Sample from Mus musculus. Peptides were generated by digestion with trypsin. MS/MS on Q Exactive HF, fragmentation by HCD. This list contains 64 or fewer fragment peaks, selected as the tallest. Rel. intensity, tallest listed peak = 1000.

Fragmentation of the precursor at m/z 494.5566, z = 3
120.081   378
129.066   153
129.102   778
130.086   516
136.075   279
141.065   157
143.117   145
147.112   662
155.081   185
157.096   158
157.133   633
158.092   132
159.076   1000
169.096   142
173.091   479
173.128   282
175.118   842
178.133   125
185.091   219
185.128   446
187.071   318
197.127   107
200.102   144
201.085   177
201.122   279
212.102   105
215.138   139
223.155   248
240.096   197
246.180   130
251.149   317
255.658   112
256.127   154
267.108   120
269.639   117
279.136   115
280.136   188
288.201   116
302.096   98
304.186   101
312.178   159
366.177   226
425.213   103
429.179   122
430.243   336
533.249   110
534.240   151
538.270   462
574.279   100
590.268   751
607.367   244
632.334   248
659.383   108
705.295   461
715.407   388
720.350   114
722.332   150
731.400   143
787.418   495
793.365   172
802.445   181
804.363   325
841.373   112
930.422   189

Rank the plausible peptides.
{"DADLHHAAC(+57.02)NMVK": "secure, 99%"}

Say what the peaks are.
129.102  y1-H2O
130.086  y1-NH3
147.112  y1
159.076  a2
187.071  b2
246.180  y2
280.136  int HAA
302.096  b3
366.177  int DLH
534.240  y9^2
705.295  y6-NH3
722.332  y6
793.365  y7
930.422  y8